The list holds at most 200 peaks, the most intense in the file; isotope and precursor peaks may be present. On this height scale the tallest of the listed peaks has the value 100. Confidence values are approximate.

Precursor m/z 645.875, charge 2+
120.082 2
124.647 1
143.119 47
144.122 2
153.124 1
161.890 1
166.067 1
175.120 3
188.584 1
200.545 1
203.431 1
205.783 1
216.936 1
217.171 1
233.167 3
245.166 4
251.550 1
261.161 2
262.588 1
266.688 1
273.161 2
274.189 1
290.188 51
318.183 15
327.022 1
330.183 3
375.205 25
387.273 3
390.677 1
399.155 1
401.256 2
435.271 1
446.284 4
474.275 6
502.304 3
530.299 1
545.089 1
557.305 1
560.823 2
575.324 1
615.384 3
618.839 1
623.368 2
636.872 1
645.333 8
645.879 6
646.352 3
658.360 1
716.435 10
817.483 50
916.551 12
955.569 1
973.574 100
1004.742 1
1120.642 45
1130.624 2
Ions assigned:
y1: 175.120
y2: 274.189
y3: 387.273
y4: 502.304
y5: 615.384
y6: 716.435
y7: 817.483
y8: 916.551
y9: 973.574
y10: 1120.642
y10^2: 560.823
b2: 318.183
b3: 375.205
b4: 474.275
b5: 575.324
y9-18: 955.569
b6-18: 658.360
a1: 143.119
a2: 290.188
parent-18^2: 636.872
parent^2: 645.879
immonium F: 120.082
a1 isotope: 144.122
Candidate peptides:
- (cam)-LFGVTTLDLVR	0.80
- other	0.20
Precursor neutral mass: 1289.735 Da

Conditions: Species of origin: Diplonema papillatum. Sample conditions: strain: ATCC 50162; material: cells; medium: ocean salt medium with 1% horse serum and 0.04% yeast extract; time: late exponential phase. The proteins were cleaved with trypsin. These spectra were measured on LTQ Orbitrap Elite. These are deconvoluted peaks, so an ion of higher charge, the precursor included, can appear at its 1+ m/z.